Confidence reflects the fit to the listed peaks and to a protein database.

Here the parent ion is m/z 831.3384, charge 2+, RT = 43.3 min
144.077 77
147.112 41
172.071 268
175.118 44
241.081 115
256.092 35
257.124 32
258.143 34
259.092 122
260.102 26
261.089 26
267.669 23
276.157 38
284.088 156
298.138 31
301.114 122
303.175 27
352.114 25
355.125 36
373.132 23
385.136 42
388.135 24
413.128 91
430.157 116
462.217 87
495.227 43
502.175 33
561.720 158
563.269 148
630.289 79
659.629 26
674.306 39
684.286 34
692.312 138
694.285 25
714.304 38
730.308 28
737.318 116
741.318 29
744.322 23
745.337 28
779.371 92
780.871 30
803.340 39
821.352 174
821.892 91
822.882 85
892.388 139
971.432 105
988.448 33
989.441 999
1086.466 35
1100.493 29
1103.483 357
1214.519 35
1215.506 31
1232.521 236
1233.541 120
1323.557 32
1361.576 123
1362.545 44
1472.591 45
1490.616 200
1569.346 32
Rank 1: (carb)-QEEENPAEETGEEK [0.99]
Error: -4.7 ppm
Matched intensity: 75%
Cleavages seen: 12 of 13
Species: Homo sapiens
Measured neutral mass: 1660.662 Da
Annotated peaks: y1 +K 147.112 | y2 +E 276.157 | y4 +GE 462.217 | y5 +T 563.269 | y6 +E 692.312 | y7 +E 821.352 | y8 +A 892.388 | y9 +P 989.441 | y9 2+ 495.227 | y10 +N 1103.483 | y11 +E 1232.521 | y12 +E 1361.576 | y13 +E 1490.616 | b1 +(carb)-Q 172.071 | b2 +E 301.114 | b3 +E 430.157 | y2-H2O 258.143 | y6-H2O 674.306 | y7-H2O 803.340 | y9-H2O 971.432 | y10-NH3 1086.466 | y11-H2O 1214.519 | y11-NH3 1215.506 | y13-H2O 1472.591 | b2-NH3 284.088 | b3-NH3 413.128 | a1 144.077 | int(EE-H2O) 241.081 | int(EE) 259.092 | int(PAE) 298.138 | int(EEN-H2O) 355.125 | int(EEN) 373.132 | int(EEE) 388.135 | int(EEEN) 502.175

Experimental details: The sample derives from Homo sapiens. Experimental condition: strain: NB4; material: cells; medium: RPMI-1640; method: label-free nanoLC-MS/MS, Q Exactive, Top10 HCD. The proteins had been digested by trypsin. The data were collected using HCD fragmentation.